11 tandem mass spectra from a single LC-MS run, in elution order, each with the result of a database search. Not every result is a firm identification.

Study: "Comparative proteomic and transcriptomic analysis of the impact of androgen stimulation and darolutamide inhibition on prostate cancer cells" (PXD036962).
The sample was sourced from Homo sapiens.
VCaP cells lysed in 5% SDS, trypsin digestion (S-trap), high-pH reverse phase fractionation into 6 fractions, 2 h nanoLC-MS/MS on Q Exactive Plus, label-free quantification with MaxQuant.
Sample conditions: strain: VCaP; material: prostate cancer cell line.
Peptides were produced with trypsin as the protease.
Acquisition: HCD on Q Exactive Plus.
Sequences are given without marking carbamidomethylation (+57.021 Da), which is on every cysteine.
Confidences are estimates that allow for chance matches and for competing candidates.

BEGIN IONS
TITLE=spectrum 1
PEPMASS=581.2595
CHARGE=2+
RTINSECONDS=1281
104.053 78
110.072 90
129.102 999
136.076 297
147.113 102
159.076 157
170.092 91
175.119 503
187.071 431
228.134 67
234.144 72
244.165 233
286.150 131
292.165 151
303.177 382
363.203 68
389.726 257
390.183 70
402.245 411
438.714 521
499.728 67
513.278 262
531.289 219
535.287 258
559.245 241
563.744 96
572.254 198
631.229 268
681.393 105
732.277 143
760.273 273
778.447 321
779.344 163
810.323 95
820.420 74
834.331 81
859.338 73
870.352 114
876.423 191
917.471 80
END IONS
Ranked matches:
* YKAEDEVQR with an aluminium ion in place of three protons (+23.958 Da); the site is not settled	good
Neutral mass: 1160.504 Da
Peak labels: 175.119 (y(1)) | 303.177 (y(2)) | 402.245 (y(3)) | 531.289 (y(4)) | 870.352 (y(7)) | 499.728 (y(8)(2+)) | 292.165 (b(2)) | 363.203 (b(3)) | 631.229 (b(5)) | 760.273 (b(6)) | 859.338 (b(7)) | 286.150 (y(2)-NH3) | 513.278 (y(4)-H2O) | 732.277 (a(6)) | 572.254 (prec-H2O(2+)) | 228.134 (int VQ) | 136.076 (immonium Y)

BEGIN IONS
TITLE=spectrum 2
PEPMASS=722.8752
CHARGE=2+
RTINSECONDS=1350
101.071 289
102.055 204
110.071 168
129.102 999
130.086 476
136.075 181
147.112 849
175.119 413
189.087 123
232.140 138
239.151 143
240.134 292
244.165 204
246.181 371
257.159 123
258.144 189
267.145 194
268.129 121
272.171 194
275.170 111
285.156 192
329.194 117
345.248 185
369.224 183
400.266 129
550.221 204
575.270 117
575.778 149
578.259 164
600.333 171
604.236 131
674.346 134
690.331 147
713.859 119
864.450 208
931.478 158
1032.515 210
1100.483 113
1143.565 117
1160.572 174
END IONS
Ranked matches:
* [+27.9949]-KQQTNNQTEVVK	fair
Neutral mass: 1443.736 Da
Peak labels: 147.112 (y(1)) | 246.181 (y(2)) | 345.248 (y(3)) | 931.478 (y(8)) | 1032.515 (y(9)) | 1160.572 (y(10)) | 285.156 (b(2)) | 1100.483 (b(9)) | 130.086 (y(1)-NH3) | 1143.565 (y(10)-NH3) | 267.145 (b(2)-H2O) | 268.129 (b(2)-NH3) | 129.102 (a(1)) | 257.159 (a(2)) | 713.859 (prec-H2O(2+)) | 101.071 (immonium Q) | 102.055 (immonium E)

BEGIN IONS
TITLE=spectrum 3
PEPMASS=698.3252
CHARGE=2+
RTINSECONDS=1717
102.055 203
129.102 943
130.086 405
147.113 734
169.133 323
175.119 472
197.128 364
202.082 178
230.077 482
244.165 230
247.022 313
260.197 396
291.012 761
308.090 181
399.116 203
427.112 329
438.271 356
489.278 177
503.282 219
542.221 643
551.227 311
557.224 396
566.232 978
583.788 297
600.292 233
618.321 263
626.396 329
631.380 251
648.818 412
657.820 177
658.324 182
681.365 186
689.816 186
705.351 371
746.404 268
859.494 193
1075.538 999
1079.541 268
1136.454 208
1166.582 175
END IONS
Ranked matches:
* DNSGM[+31.9898]IDKNELK	good
Modifications: dioxidation on M5; Bond coverage: 8 of 11; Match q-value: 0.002; Neutral mass: 1394.636 Da
Peak labels: 147.113 (y(1)) | 260.197 (y(2)) | 503.282 (y(4)) | 631.380 (y(5)) | 746.404 (y(6)) | 859.494 (y(7)) | 1079.541 (y(9)) | 1166.582 (y(10)) | 583.788 (y(10)(2+)) | 230.077 (b(2)) | 1136.454 (b(10)) | 129.102 (y(1)-H2O) | 130.086 (y(1)-NH3) | 202.082 (a(2)) | 689.816 (prec-NH3(2+)) | 308.090 (int SGM[+31.9898]) | 102.055 (immonium E)

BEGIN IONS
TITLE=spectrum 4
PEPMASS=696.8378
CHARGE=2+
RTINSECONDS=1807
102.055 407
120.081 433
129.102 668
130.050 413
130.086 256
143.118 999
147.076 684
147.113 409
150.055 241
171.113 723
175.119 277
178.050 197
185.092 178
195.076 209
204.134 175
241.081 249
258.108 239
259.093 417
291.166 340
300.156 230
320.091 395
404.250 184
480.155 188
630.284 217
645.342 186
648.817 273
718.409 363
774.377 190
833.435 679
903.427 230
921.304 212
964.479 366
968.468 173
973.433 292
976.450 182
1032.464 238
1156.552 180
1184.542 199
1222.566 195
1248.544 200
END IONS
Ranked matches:
* AVEEMN[+0.9840]GKEISGK	firm
Modifications: deamidation on N6; Bond coverage: 9 of 12; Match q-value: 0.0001; Neutral mass: 1391.661 Da
Peak labels: 147.113 (y(1)) | 204.134 (y(2)) | 291.166 (y(3)) | 404.250 (y(4)) | 718.409 (y(7)) | 833.435 (y(8)) | 964.479 (y(9)) | 1222.566 (y(11)) | 171.113 (b(2)) | 300.156 (b(3)) | 129.102 (y(1)-H2O) | 130.086 (y(1)-NH3) | 143.118 (a(2)) | 102.055 (immonium E)

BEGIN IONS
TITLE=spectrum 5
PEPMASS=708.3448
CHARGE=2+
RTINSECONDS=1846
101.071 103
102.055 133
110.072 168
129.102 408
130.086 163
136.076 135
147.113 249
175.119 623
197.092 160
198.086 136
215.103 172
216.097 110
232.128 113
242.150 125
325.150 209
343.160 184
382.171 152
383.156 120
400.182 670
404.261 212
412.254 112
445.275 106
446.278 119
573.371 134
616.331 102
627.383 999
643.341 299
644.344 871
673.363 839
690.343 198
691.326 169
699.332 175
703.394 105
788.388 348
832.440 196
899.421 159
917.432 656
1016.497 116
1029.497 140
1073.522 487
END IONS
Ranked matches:
* [+27.9949]-VSQGVEDGPDTKR	good
Modifications: formylation on the N-terminus; Bond coverage: 8 of 12; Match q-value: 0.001; Neutral mass: 1414.675 Da
Peak labels: 175.119 (y(1)) | 404.261 (y(3)) | 673.363 (y(6)) | 788.388 (y(7)) | 917.432 (y(8)) | 1016.497 (y(9)) | 1073.522 (y(10)) | 215.103 (b(2)) | 343.160 (b(3)) | 400.182 (b(4)) | 899.421 (y(8)-H2O) | 197.092 (b(2)-H2O) | 325.150 (b(3)-H2O) | 382.171 (b(4)-H2O) | 383.156 (b(4)-NH3) | 699.332 (prec-H2O(2+)) | 198.086 (int SQ-H2O) | 216.097 (int SQ) | 101.071 (immonium Q) | 102.055 (immonium E)

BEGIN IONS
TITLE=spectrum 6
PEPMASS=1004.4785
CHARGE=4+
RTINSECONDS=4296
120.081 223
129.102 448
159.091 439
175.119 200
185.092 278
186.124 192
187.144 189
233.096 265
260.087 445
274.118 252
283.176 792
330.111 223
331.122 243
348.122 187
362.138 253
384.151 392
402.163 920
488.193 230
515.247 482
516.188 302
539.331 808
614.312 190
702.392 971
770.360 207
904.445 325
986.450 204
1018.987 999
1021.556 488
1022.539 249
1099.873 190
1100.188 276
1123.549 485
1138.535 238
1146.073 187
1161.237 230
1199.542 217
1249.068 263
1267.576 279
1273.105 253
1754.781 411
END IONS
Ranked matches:
* EMSWIADTYASTIGHYDIN[+0.9840]AHACVTGKPISQGGIHGR	speculative
* EMSWIADTYASTIGHYDINAHACVTGKPISQGGIHGR isolated at M+1	speculative
Neutral mass: 4013.885 Da
Peak labels under the best match: 175.119 (y(1)) | 1021.556 (y(10)) | 1099.873 (y(31)(3+)) | 1123.549 (y(32)(3+)) | 1161.237 (y(33)(3+)) | 348.122 (b(3)) | 330.111 (b(3)-H2O) | 516.188 (b(4)-H2O) | 233.096 (a(2)) | 283.176 (int GKP) | 159.091 (immonium W)

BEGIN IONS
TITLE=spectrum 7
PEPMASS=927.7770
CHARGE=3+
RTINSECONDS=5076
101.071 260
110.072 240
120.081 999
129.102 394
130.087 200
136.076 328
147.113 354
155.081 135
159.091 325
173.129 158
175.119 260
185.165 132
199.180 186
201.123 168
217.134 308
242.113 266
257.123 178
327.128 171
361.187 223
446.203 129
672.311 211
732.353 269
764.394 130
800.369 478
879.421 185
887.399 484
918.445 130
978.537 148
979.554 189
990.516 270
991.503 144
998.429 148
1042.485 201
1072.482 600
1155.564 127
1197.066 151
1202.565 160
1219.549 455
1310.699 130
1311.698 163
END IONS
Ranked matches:
* SGPFGQIFRPDNFVFGQSGAGN[-17.0265]NWAK	speculative
* SGPFGQIFRPDNFVFGQSGAGNN[-17.0265]WAK	speculative
Neutral mass: 2780.309 Da
Peak labels under the best match: 147.113 (y(1)) | 672.311 (y(6)) | 800.369 (y(8)) | 887.399 (y(9)) | 1072.482 (y(11)) | 1219.549 (y(12)) | 1197.066 (y(22)(2+)) | 242.113 (b(3)) | 446.203 (b(5)) | 990.516 (b(9)) | 732.353 (b(13)(2+)) | 129.102 (y(1)-H2O) | 130.087 (y(1)-NH3) | 201.123 (y(2)-NH3) | 998.429 (y(10)-NH3) | 155.081 (int GP) | 327.128 (int PDN) | 361.187 (int NFV) | 101.071 (immonium Q) | 120.081 (immonium F) | 159.091 (immonium W)

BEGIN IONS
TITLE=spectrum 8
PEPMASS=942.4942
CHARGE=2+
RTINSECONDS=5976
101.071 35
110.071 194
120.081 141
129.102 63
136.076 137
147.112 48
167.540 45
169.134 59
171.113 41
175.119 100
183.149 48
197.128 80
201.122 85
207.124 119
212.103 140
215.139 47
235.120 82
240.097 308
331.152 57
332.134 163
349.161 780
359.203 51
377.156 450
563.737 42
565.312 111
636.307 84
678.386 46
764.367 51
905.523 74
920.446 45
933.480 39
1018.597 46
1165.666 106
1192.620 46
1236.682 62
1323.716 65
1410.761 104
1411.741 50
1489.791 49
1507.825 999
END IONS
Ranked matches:
* [+27.9949]-NPHPSSAFLNLIGFVSR	fair
Neutral mass: 1882.974 Da
Peak labels: 175.119 (y(1)) | 565.312 (y(5)) | 678.386 (y(6)) | 905.523 (y(8)) | 1018.597 (y(9)) | 1165.666 (y(10)) | 1323.716 (y(12)) | 1410.761 (y(13)) | 1507.825 (y(14)) | 240.097 (b(2)) | 377.156 (b(3)) | 1489.791 (y(14)-H2O) | 212.103 (a(2)) | 349.161 (a(3)) | 933.480 (prec-H2O(2+)) | 171.113 (int IG) | 207.124 (int PH-CO) | 235.120 (int PH) | 110.071 (immonium H) | 120.081 (immonium F)

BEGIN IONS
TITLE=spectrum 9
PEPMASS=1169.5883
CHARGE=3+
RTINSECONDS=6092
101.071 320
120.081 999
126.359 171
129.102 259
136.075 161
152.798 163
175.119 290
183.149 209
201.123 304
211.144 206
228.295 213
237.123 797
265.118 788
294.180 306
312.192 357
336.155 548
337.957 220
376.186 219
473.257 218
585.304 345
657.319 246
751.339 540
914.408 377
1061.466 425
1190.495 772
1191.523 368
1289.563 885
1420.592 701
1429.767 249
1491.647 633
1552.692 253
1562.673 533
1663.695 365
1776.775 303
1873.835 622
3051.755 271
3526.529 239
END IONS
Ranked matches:
* AM[+15.9949]LRLIPSLRTYAEPLTAAMVEFYTMSQER isolated at M+2	good
Modifications: oxidation on M2; Bond coverage: 10 of 29; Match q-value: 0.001; Neutral mass: 3505.743 Da (M+2 peak)
Peak labels: 175.119 (y(1)) | 751.339 (y(6)) | 914.408 (y(7)) | 1061.466 (y(8)) | 1190.495 (y(9)) | 1289.563 (y(10)) | 1420.592 (y(11)) | 1491.647 (y(12)) | 1562.673 (y(13)) | 1873.835 (y(16)) | 336.155 (int TYA) | 376.186 (int VEF) | 585.304 (int PLTAAM) | 101.071 (immonium Q) | 120.081 (immonium F) | 136.075 (immonium Y)

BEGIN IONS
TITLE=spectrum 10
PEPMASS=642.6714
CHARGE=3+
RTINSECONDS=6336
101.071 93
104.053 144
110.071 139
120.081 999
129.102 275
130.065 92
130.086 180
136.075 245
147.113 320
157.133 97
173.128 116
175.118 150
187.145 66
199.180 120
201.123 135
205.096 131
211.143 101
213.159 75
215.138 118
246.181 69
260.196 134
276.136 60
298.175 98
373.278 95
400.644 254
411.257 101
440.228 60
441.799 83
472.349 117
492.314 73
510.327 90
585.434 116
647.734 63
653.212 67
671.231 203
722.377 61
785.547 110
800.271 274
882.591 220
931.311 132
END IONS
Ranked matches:
* FGAQNEEMLPSILVLLK and an aluminium ion in place of three protons (+23.958 Da), position not fixed by the fragments	good
Neutral mass: 1924.992 Da
Peak labels: 147.113 (y(1)) | 260.196 (y(2)) | 373.278 (y(3)) | 187.145 (y(3)(2+)) | 472.349 (y(4)) | 585.434 (y(5)) | 785.547 (y(7)) | 882.591 (y(8)) | 441.799 (y(8)(2+)) | 205.096 (b(2)) | 276.136 (b(3)) | 671.231 (b(6)) | 800.271 (b(7)) | 931.311 (b(8)) | 129.102 (y(1)-H2O) | 130.086 (y(1)-NH3) | 173.128 (int SI-CO) | 201.123 (int SI) | 211.143 (int LP) | 213.159 (int LV) | 298.175 (int LPS) | 411.257 (int LPSI) | 510.327 (int PSILV) | 101.071 (immonium Q) | 104.053 (immonium M) | 120.081 (immonium F)

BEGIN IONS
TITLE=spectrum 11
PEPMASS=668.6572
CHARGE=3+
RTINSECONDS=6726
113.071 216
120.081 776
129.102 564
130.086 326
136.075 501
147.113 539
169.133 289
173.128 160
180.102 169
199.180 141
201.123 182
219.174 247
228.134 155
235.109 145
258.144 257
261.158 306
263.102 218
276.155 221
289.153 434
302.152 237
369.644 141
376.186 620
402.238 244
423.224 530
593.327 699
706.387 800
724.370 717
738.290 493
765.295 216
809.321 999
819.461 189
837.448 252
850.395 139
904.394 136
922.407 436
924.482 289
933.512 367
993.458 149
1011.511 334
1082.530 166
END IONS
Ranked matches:
* VPSTEAEALASSLMGLFEK with an aluminium ion in place of three protons (+23.958 Da); the site is not settled	good
Neutral mass: 2002.950 Da
Peak labels: 147.113 (y(1)) | 276.155 (y(2)) | 423.224 (y(3)) | 593.327 (y(5)) | 724.370 (y(6)) | 837.448 (y(7)) | 924.482 (y(8)) | 1011.511 (y(9)) | 738.290 (b(7)) | 809.321 (b(8)) | 922.407 (b(9)) | 993.458 (b(10)) | 129.102 (y(1)-H2O) | 130.086 (y(1)-NH3) | 258.144 (y(2)-H2O) | 904.394 (b(9)-H2O) | 169.133 (a(2)) | 173.128 (int SL-CO) | 201.123 (int SL) | 261.158 (int LF) | 302.152 (int LMG) | 120.081 (immonium F)